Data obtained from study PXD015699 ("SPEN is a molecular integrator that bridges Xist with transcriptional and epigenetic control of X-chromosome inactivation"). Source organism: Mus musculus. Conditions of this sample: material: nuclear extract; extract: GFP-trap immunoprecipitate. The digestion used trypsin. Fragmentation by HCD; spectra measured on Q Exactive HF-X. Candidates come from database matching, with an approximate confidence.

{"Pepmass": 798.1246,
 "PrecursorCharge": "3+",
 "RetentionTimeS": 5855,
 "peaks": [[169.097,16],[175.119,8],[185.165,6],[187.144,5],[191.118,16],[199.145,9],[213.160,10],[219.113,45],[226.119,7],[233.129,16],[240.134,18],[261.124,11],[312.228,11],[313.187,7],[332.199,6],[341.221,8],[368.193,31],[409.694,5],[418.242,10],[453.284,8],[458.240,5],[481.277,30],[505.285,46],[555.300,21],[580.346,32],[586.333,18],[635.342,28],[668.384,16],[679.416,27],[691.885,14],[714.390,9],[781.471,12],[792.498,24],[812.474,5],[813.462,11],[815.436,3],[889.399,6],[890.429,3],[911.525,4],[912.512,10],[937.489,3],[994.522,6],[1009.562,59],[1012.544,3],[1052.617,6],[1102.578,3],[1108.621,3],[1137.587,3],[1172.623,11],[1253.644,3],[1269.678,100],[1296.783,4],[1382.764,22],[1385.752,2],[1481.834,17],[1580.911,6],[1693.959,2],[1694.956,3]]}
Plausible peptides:
1. FAIPAAQLVVLPYPMLLHAATR	99%
Modified residues: none
Monoisotopic mass: 2391.3501 Da
Mass error: +0.8 ppm
Explained intensity: 79%
Bonds covered: 14 of 21
Species: Mus musculus
Interpreted peaks:
y1	175.119
y4	418.242
y5	555.300
y6	668.384
y7	781.471
y8	912.512
y9	1009.562
y9++	505.285
y10	1172.623
y11	1269.678
y11++	635.342
y12	1382.764
y12++	691.885
y13	1481.834
y14	1580.911
b2	219.113
b3	332.199
b8	812.474
b9	911.525
a2	191.118
PA internal	169.097
LV-CO internal	185.165
VV internal	199.145
LV internal	213.160
PY-CO internal	233.129
PAA internal	240.134
PY internal	261.124
LVV internal	312.228
AQL internal	313.187
QLV internal	341.221
PAAQ internal	368.193
PAAQL internal	481.277
PAAQLV internal	580.346